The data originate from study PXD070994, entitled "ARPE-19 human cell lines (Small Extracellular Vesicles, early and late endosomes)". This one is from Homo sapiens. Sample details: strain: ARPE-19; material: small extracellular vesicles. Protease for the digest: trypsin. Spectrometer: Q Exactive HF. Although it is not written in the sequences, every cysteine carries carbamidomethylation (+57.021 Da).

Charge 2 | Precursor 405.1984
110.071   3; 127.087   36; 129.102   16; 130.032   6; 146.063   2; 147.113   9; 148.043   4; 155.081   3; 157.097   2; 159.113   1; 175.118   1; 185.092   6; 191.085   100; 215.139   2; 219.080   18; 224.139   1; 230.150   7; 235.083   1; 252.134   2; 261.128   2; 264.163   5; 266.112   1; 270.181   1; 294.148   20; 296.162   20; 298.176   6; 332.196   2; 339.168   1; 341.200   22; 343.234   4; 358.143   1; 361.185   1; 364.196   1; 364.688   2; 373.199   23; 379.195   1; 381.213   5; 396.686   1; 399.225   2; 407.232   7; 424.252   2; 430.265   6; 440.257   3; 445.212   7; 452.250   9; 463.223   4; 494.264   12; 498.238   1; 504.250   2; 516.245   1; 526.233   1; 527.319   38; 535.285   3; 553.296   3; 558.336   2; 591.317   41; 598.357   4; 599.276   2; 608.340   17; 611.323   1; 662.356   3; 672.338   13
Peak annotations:
y1	147.113
y2	294.148
y3	407.232
y4	494.264
y5	591.317
y5(2+)	296.162
y6	662.356
b2	219.080
b5	516.245
y1-H2O	129.102
y2-CH4SO	230.150
y3-CH4SO	343.234
y4-CH4SO	430.265
y5-CH4SO	527.319
y5-CH4SO(2+)	264.163
y6-CH4SO	598.357
b2-CH4SO	155.081
b3-CH4SO	252.134
b4-CH4SO	339.168
b5-CH4SO	452.250
b5-H2O	498.238
a2	191.085
prec-CH4SO(2+)	373.199
prec-NH3(2+)	396.686
internal PS-CO	157.097
internal PS	185.092
internal IM[+15.9949]	261.128
internal PSI	298.176
internal PSIM[+15.9949]	445.212
Best match: M[+15.9949]APSIM[+15.9949]K
Posterior probability: 99%
Error: -0.1 ppm
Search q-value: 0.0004
Protein match: Syntenin-1 (SDCBP, O00560)
Protein positions: 282-288
Residues the ladder does not order: none